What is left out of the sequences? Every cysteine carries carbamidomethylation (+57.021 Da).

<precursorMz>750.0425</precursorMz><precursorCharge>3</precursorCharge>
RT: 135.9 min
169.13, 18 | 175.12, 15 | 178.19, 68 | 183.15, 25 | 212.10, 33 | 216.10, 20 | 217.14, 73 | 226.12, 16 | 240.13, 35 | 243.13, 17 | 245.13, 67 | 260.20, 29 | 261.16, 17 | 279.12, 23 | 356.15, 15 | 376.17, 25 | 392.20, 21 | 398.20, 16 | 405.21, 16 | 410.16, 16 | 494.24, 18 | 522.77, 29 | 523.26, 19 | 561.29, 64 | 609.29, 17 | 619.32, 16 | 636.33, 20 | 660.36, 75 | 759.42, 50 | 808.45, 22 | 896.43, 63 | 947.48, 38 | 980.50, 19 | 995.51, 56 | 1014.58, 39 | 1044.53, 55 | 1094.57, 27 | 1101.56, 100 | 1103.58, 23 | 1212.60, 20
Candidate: IMMFIGGPATQGPGMVVGDELK - 90%
PTMs: none | Calculated mass: 2247.1102 Da | Error: -2.0 ppm | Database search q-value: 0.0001 | Protein: Protein transport protein Sec23A (SEC23A, Q15436) | Taxon: Homo sapiens | Observed mass: 2247.106 Da
Assignments: 260.20 = y2 +LK, 561.29 = y5 +GDE, 660.36 = y6 +V, 759.42 = y7 +V, 947.48 = y9 +GM, 1044.53 = y10 +P, 522.77 = y10 2+, 1101.56 = y11 +G, 245.13 = b2 +IM, 376.17 = b3 +M, 636.33 = b5 +FI, 1212.60 = y12-NH3, 217.14 = a2, 212.10 = GGP internal, 226.12 = GPA internal, 243.13 = EL internal, 261.16 = FI internal, 279.12 = MF internal, 398.20 = PATQ internal
Probably co-isolated: GSIFVVFDSIESAK (2+), giving 405.21 = b4, 896.43 = y8, 995.51 = y9, 1094.57 = y10

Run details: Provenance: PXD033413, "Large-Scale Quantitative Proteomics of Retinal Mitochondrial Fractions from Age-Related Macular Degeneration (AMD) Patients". Sample source (organism): Homo sapiens. Recorded for this sample: material: retinal pigment epithelium, organelle-enriched fraction; clinical group: no AMD (Minnesota Grading System stage 1). Protein cleavage by trypsin. The instrument in this experiment was Orbitrap Fusion Lumos.